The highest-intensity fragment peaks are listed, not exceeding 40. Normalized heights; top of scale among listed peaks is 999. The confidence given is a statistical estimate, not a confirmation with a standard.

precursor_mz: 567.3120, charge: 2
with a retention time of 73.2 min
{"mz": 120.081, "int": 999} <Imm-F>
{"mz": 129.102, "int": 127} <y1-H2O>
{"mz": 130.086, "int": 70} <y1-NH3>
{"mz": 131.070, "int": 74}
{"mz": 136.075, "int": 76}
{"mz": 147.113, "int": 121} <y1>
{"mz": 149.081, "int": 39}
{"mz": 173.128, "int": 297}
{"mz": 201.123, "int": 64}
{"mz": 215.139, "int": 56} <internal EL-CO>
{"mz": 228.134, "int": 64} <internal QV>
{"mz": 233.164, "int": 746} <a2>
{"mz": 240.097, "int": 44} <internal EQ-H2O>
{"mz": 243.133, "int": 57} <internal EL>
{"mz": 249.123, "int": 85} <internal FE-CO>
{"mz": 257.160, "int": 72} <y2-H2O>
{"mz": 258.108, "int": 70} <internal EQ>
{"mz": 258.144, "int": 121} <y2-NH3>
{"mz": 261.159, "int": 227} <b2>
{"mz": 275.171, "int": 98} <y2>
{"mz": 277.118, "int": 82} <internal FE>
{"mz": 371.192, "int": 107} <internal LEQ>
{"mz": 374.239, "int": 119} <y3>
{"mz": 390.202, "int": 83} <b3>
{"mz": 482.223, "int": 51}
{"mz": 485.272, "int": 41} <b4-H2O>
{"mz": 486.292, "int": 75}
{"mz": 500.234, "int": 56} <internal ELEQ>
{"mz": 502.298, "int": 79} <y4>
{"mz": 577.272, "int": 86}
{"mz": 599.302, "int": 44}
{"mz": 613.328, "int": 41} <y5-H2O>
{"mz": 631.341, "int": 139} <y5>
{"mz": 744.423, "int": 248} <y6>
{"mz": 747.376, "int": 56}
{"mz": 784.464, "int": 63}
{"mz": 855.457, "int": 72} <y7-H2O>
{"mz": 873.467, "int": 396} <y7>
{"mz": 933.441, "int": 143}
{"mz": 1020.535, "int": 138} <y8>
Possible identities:
- LFELEQVQK, probability 0.99
Modifications: none
Formula: C52H84N12O16
Precursor error: -3.0 ppm
Explained intensity: 81%

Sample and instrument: The sample was obtained from Marchantia polymorpha. Proteins were subjected to digestion with trypsin. Instrument and fragmentation method: Orbitrap Exploris 480, HCD.